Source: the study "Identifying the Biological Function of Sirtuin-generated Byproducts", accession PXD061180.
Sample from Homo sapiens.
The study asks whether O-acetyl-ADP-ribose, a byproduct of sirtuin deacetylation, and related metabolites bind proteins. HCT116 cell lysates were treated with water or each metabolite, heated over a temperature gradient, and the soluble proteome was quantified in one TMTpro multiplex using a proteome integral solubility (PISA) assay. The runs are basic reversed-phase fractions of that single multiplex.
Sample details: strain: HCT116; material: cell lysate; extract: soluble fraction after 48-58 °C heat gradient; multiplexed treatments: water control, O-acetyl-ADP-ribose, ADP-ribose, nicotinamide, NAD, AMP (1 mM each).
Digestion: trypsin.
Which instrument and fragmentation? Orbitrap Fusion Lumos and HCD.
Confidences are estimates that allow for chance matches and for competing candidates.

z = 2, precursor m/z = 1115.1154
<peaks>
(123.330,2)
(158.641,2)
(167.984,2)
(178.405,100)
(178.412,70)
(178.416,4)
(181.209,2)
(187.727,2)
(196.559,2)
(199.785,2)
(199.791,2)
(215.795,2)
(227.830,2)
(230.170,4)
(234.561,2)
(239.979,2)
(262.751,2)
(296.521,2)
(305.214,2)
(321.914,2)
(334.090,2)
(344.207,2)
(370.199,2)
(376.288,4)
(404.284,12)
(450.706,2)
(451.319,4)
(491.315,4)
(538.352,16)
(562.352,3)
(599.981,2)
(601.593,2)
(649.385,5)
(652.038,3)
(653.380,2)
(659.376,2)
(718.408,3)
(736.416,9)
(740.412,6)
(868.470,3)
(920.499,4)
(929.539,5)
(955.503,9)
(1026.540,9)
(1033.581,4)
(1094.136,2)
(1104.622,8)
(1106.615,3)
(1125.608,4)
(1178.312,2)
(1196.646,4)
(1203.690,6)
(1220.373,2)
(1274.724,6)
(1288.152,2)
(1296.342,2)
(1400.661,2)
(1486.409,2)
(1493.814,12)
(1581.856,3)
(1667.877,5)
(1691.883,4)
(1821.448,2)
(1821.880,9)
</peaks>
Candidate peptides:
- (tmtpro)-VSASSPSLAVASQSDSK(tmtpro) 0.99
Formula: C82[13C]14H163N21[15N]4O34
Calculated mass: 2228.2145 Da
Error: +0.8 ppm
Intensity explained: 37%
Observed mass: 2228.216 Da
Ion assignments: 451.319 (y1), 538.352 (y2), 653.380 (y3), 740.412 (y4), 868.470 (y5), 955.503 (y6), 1026.540 (y7), 1125.608 (y8), 1196.646 (y9), 1493.814 (y12), 1667.877 (y14), 404.284 (b1), 491.315 (b2), 562.352 (b3), 649.385 (b4), 736.416 (b5), 920.499 (b7), 1033.581 (b8), 1104.622 (b9), 1203.690 (b10), 1274.724 (b11), 1691.883 (b15), 718.408 (b5-18), 376.288 (a1), 305.214 (tag ion)